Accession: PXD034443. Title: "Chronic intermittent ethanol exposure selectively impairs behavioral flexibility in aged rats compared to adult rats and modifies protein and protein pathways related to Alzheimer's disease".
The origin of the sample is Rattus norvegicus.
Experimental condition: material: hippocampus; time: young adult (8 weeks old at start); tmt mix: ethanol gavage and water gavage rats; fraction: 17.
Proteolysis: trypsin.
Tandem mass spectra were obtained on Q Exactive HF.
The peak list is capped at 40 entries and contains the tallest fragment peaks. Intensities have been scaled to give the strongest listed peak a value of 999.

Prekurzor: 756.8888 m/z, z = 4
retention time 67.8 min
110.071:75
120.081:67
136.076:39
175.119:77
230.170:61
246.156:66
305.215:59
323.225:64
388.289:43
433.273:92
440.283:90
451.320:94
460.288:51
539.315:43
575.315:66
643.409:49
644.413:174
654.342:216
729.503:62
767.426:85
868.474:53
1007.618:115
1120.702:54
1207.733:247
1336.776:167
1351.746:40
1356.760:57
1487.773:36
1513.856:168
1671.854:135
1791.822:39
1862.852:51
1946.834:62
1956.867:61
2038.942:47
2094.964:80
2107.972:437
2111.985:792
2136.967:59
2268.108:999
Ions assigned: 136.076 [imm. Y], 175.119 [y1], 246.156 [y2], 305.215 [cleaved tag], 440.283 [a1], 460.288 [y4], 539.315 [b2], 575.315 [y5], 654.342 [b3], 767.426 [b4], 868.474 [b5], 1007.618 [y6], 1120.702 [y7], 1207.733 [y8], 1336.776 [y9], 1487.773 [y10], 1671.854 [y12]
Ranking:
* [+304.2071]-YADLTEDQLPSC[+47.9847]ESLK[+304.2071]DTIAR (confidence 90%)
Formula: C116[13C]14H212N28[15N]4O47S | Theoretical neutral mass: 3023.5254 Da | Error: +0.2 ppm | Share of listed intensity explained: 30% | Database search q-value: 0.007 | Source protein: Phosphoglycerate mutase 1 (Pgam1, P25113) | Residues: 142-162 | Protein's organism: Rattus norvegicus | Neutral mass: 3023.526 Da | Residues whose order the peaks leave open: Y1-A2, E6-L9, P10-S11, T18-I19